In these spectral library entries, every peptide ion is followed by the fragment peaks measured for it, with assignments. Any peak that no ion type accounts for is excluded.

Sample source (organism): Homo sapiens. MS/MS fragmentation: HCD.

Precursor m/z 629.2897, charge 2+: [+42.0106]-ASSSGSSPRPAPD
(114.055, 352) [b1+] (145.061, 43) [int. SG] (147.077, 144) [int. SS-CO]
(157.061, 228) [int. SS-H2O] (175.071, 129) [int. SS] (183.077, 284) [b2-H2O+]
(201.087, 285) [b2+] (231.098, 999) [y2+] (254.161, 148) [int. PR]
(270.109, 525) [b3-H2O+] (357.141, 215) [b4-H2O+] (399.188, 126) [y4+]
(414.163, 142) [b5-H2O+] (652.342, 921) [y6+] (739.373, 456) [y7+]
(826.405, 383) [y8+] (859.386, 90) [b9+] (865.417, 54) [y9-H2O+]
(883.428, 932) [y9+] (952.444, 43) [y10-H2O+] (970.458, 655) [y10+]
(999.488, 204) [a11+] (1027.481, 45) [b11+] (1057.489, 139) [y11+]
Match confidence: 99%

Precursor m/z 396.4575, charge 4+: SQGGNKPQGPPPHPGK
(110.071, 111) [imm. H] (129.102, 195) [y1-H2O+] (199.071, 115) [b2-NH3+]
(216.098, 496) [b2+] (226.119, 155) [int. PQ] (283.139, 104) [int. PQG]
(301.187, 604) [y3+] (365.206, 372) [y7++] (392.200, 234) [precursor-NH3++++]
(392.450, 88) [precursor-NH3++++ iso1] (393.716, 95) [y8++] (437.569, 133) [y13+++]
(449.237, 95) [y9-NH3++] (456.577, 392) [y14+++] (506.272, 228) [y10++]
(535.300, 388) [y5+] (627.339, 223) [y12++] (632.351, 999) [y6+]
(729.401, 172) [y7+] (786.423, 230) [y8+]
Match confidence: 99%

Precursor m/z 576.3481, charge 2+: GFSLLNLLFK
(120.081, 519) [imm. F] (129.103, 471) [y1-H2O+] (130.087, 124) [y1-NH3+]
(147.113, 194) [y1+] (173.129, 184) [int. SL-CO] (177.103, 999) [a2+]
(187.087, 51) [b2-H2O+] (201.124, 68) [int. SL] (205.098, 328) [b2+]
(228.135, 127) [int. LN] (274.119, 199) [b3-H2O+] (292.130, 215) [b3+]
(294.181, 309) [y2+] (341.220, 230) [int. LLN] (407.265, 124) [y3+]
(520.351, 67) [y4+] (634.394, 273) [y5+] (747.479, 728) [y6+]
(860.563, 207) [y7+] (947.595, 596) [y8+]
Match confidence: 99%